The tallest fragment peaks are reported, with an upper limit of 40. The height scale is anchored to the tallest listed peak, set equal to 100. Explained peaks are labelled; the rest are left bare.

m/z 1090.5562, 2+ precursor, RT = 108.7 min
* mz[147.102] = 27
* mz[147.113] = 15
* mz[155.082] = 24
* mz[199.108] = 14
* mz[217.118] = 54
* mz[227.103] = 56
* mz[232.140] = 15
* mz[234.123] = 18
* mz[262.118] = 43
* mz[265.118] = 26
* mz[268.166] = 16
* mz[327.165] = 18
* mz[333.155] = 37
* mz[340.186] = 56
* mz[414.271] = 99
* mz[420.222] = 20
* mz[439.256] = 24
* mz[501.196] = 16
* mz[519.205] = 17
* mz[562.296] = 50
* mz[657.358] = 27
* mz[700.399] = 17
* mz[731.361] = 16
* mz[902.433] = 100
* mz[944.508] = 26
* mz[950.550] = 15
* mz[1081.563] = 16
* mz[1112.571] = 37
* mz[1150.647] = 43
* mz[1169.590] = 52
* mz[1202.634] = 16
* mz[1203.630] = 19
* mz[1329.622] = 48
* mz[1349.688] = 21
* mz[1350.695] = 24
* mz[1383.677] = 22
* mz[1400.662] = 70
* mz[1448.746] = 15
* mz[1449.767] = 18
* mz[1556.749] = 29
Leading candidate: no confident match
Observed mass: 2179.098 Da

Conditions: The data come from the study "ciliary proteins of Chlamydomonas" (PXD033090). The material is from Chlamydomonas reinhardtii. Sample conditions: strain: 21gr (CC-1690, mt+); genotype: wild type; material: cilia. The digestion used trypsin. The peptide ions were fragmented by HCD; the mass spectrometer was Q Exactive HF.